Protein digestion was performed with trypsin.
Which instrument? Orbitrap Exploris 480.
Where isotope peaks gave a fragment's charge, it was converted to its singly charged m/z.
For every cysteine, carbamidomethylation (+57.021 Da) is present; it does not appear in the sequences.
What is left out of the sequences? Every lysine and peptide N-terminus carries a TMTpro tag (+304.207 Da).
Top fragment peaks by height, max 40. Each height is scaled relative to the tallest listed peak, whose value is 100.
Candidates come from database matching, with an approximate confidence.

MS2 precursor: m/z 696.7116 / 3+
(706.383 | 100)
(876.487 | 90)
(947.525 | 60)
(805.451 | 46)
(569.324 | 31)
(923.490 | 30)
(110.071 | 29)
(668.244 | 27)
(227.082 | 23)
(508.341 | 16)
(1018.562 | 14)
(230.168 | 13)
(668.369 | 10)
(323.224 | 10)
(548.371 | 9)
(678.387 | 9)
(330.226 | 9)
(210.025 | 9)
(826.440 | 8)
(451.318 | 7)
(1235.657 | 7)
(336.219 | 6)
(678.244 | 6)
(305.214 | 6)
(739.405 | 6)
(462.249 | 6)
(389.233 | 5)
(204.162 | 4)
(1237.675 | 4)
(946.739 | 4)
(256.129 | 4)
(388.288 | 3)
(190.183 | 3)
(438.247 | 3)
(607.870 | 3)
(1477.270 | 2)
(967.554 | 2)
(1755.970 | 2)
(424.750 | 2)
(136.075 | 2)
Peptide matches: {"TYHVAAAFPSACGK": 0.99}
PTMs: only the fixed ones | Molecular formula: C82[13C]14H148N20[15N]4O25S | Calculated mass: 2087.1119 Da | Precursor mass error: +0.5 ppm | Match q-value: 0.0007 | Neutral mass: 2087.113 Da
Explained peaks:
451.32  y1
508.34  y2
668.37  y3
739.41  y4
826.44  y5
923.49  y6
462.25  y6²⁺
569.32  b2
706.38  b3
805.45  b4
876.49  b5
947.53  b6
1018.56  b7
678.39  a3
256.13  int PSA
110.07  immonium H
136.08  immonium Y
305.21  tag ion